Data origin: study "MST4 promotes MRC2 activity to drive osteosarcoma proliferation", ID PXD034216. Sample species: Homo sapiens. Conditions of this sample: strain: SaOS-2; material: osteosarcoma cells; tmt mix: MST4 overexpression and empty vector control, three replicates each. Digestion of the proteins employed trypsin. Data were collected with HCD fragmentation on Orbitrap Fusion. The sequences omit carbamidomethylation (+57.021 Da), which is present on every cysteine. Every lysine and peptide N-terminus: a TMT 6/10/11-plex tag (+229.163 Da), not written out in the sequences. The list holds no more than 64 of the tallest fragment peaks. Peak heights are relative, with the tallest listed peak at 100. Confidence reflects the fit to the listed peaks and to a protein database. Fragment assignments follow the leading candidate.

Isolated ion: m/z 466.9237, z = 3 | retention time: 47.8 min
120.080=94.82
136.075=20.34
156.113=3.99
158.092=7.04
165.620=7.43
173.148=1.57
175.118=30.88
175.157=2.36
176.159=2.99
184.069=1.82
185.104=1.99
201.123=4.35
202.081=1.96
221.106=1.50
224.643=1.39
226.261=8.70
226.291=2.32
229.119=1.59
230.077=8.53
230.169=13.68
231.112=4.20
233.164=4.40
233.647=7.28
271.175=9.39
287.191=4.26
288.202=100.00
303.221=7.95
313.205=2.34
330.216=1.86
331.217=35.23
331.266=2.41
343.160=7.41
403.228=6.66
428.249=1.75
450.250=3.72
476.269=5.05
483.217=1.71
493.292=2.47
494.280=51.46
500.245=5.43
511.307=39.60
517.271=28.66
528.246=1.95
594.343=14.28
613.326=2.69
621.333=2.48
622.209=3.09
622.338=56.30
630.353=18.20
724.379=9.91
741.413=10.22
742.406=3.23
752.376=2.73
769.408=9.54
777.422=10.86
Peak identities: 175.12 y1 +R, 288.20 y2 +I, 403.23 y3 +D, 517.27 y4 +N, 630.35 y5 +L, 777.42 y6 +F, 331.22 b1 +T, 494.28 b2 +Y, 622.34 b3 +Q, 769.41 b4 +F, 158.09 y1-NH3, 271.18 y2-NH3, 500.25 y4-NH3, 613.33 y5-NH3, 476.27 b2-H2O, 752.38 b4-NH3, 303.22 a1, 594.34 a3, 741.41 a4, 201.12 internal-DI-CO, 202.08 internal-ND-CO, 229.12 internal-DI, 230.08 internal-ND, 343.16 internal-LND, 120.08 imm F, 136.08 imm Y, 230.17 tag ion
ID: TYQFLNDIR
Est. probability: 99%
Other contenders: -
Elemental formula: C61[13C]4H100N15[15N]O18; Calculated mass: 1397.7506 Da; Share of listed intensity explained: 81%; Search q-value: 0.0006; Observed mass: 1397.749 Da; Stretches of unproven order: none